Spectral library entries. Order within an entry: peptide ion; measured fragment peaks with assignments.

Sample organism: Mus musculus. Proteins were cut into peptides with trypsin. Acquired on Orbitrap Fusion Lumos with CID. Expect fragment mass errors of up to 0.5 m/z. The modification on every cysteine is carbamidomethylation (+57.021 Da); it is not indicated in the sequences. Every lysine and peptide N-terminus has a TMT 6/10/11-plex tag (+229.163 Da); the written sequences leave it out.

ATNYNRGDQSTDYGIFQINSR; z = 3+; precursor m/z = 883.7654
376.2 | 9 [y3]
457.3 | 8
561.3 | 60 [b8^2]
617.3 | 7 [y5]
685.6 | 12
717.4 | 14
718.4 | 8
719.5 | 7
755.2 | 9
764.6 | 17
768.2 | 20
769.1 | 6
777.0 | 67 [b12^2]
777.6 | 27
789.8 | 10
793.6 | 7 [b5]
794.4 | 8
801.8 | 6
802.6 | 10
807.7 | 7
816.6 | 8
817.8 | 7
819.6 | 15
820.7 | 7
821.7 | 9
823.6 | 7
829.0 | 11
830.2 | 16
831.2 | 9
833.2 | 8
834.4 | 8
835.4 | 9
837.5 | 8
838.9 | 13
840.2 | 7
841.4 | 8
842.4 | 7
843.3 | 19
844.4 | 11
845.5 | 8
846.7 | 9
847.8 | 21
850.4 | 7
851.5 | 37
852.1 | 100
853.3 | 12
854.3 | 11
855.6 | 10
857.3 | 59
858.4 | 10
859.4 | 22 [y7-H2O]
860.5 | 13 [y7-H2O iso1]
861.8 | 32
862.7 | 27
863.5 | 14
864.5 | 13
865.8 | 45
866.8 | 9
867.9 | 19
869.1 | 19
870.7 | 14
871.8 | 12
874.9 | 16
892.6 | 8
902.0 | 6
907.6 | 8
913.6 | 8
914.6 | 8
921.4 | 8
925.4 | 31
929.5 | 7
934.7 | 15 [y8 or b15-H2O^2]
943.5 | 17 [b15^2]
944.2 | 10
965.6 | 12
966.7 | 8
975.9 | 7
986.0 | 7 [y17^2]
987.2 | 8
1002.8 | 7
1003.5 | 6
1016.9 | 7 [b16^2]
1047.0 | 6
1053.1 | 12
1064.1 | 7
1081.2 | 24 [b17^2]
1097.7 | 66 [y9]
1098.7 | 22 [y9 iso1]
1102.7 | 8
1137.7 | 11 [b18^2]
1175.0 | 8 [y20^2]
1175.8 | 7
1210.8 | 9
1238.4 | 14 [b20^2]
1239.4 | 9
1246.3 | 27
1247.5 | 31
1248.2 | 11
1511.8 | 11
1528.8 | 15 [y13]
Confidence: secure, 99%

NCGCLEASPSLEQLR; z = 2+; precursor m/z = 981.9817
344.2 | 10 [b1]
416.3 | 20 [y3]
476.3 | 11 [a2]
504.3 | 15 [b2]
545.4 | 7 [y4]
561.3 | 9 [b3]
630.4 | 11
658.5 | 6 [y5]
693.4 | 16 [a4]
694.2 | 7
721.3 | 38 [b4]
806.5 | 13 [a5]
807.5 | 8
825.5 | 9 [y7-NH3]
826.4 | 6 [y7-NH3 iso1]
834.4 | 31 [b5]
835.5 | 9 [b5 iso1]
842.6 | 76 [y7]
843.5 | 9 [y7 iso1]
852.6 | 10
873.9 | 11
884.5 | 5
911.5 | 7 [y8-H2O]
912.7 | 9
917.7 | 14
918.4 | 8
919.5 | 10
922.1 | 7
924.5 | 5
927.4 | 9
928.2 | 15
929.5 | 68 [y8]
930.7 | 13 [y8 iso1]
932.0 | 7
935.5 | 12 [a6]
936.5 | 37
940.9 | 10
946.3 | 20
950.1 | 13
952.7 | 10
953.6 | 12
954.9 | 14
956.1 | 9
959.7 | 9
960.7 | 9
961.9 | 7
962.9 | 12
963.6 | 98 [b6]
964.5 | 27 [b6 iso1]
967.2 | 10
968.5 | 8
973.3 | 59 [precursor-H2O^2]
974.0 | 7
1000.7 | 99 [y9]
1001.6 | 10 [y9 iso1]
1017.5 | 7 [b7-NH3]
1033.6 | 6
1034.5 | 64 [b7]
1035.4 | 11 [b7 iso1]
1055.2 | 8
1076.2 | 6
1084.9 | 6
1091.7 | 8
1093.5 | 17 [a8]
1103.5 | 18 [b8-H2O]
1104.5 | 8
1111.7 | 12
1121.5 | 100 [b8]
1122.5 | 19 [b8 iso1]
1129.6 | 47 [y10]
1130.7 | 8 [y10 iso1]
1139.7 | 7
1180.3 | 10
1196.7 | 7
1242.7 | 35 [y11]
1243.7 | 10 [y11 iso1]
1252.3 | 6
1305.6 | 10 [b10]
1400.8 | 8 [b11-H2O]
1402.8 | 15 [y12]
1418.7 | 15 [b11]
1459.8 | 39 [y13]
1460.7 | 10 [y13 iso1]
1530.8 | 7 [b12-NH3]
1547.8 | 40 [b12]
1548.7 | 7 [b12 iso1]
1619.9 | 36 [y14]
1620.8 | 10 [y14 iso1]
1675.8 | 9 [b13]
1716.7 | 7
1733.9 | 17
1787.8 | 6
1788.9 | 24 [b14]
1790.8 | 5
1804.9 | 26
1805.9 | 30
1806.9 | 20
1807.9 | 40
1808.8 | 38
1809.8 | 10
Confidence: secure, 99%